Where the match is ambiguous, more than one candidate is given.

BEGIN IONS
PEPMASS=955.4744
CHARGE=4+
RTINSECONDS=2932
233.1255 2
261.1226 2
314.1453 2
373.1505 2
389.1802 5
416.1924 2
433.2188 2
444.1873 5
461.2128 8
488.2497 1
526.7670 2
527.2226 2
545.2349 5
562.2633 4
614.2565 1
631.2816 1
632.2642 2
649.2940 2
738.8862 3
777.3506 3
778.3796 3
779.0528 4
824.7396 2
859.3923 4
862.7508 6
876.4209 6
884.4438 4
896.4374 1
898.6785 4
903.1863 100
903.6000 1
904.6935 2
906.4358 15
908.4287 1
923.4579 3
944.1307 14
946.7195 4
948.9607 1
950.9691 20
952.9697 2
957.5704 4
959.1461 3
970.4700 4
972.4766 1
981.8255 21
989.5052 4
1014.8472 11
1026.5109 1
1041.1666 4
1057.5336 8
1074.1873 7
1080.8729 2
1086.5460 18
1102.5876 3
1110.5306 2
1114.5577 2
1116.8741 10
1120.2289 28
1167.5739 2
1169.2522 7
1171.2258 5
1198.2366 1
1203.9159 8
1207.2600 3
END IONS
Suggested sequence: GAANFTSQVIIMNHPGQIGN(deam)GYAPVLDC(cam)HTSHIAVK 0.85
Modified residues: deamidation on N20 and carbamidomethylation on C28 | Elemental formula: C167H260N48O51S2 | Calculated monoisotopic mass: 3817.8668 Da | Error: +0.4 ppm | Explained intensity: 56%
Marked peaks:
mz,ion
1120.2289,y31 3+
981.8255,y27 3+
950.9691,parent-H2O 4+
1086.5460,y30 3+
906.4358,y25 3+
944.1307,y26 3+
1014.8472,y28 3+
1057.5336,y29 3+
461.2128,b5
1169.2522,y32 3+
876.4209,b9
862.7508,y24 3+
444.1873,b5-NH3
545.2349,b6-NH3
389.1802,int GYAP
859.3923,b9-NH3
989.5052,b10
779.0528,y22 3+
970.4700,y18 2+
884.4438,y16 2+
562.2633,b6
923.4579,y34 4+
1102.5876,b11
1207.2600,y33 3+
777.3506,b8
738.8862,y13 2+
314.1453,b4
433.2188,a5
824.7396,y23 3+
526.7670,y9 2+
632.2642,b7-NH3
649.2940,b7
972.4766,b10-NH3
1026.5109,b20 2+
631.2816,b7-H2O

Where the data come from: Taxon: Arabidopsis thaliana. Sample conditions: extract: IgG bead affinity purification, in-gel tryptic digest. Protein cleavage by trypsin. Tandem mass spectra were obtained on maXis.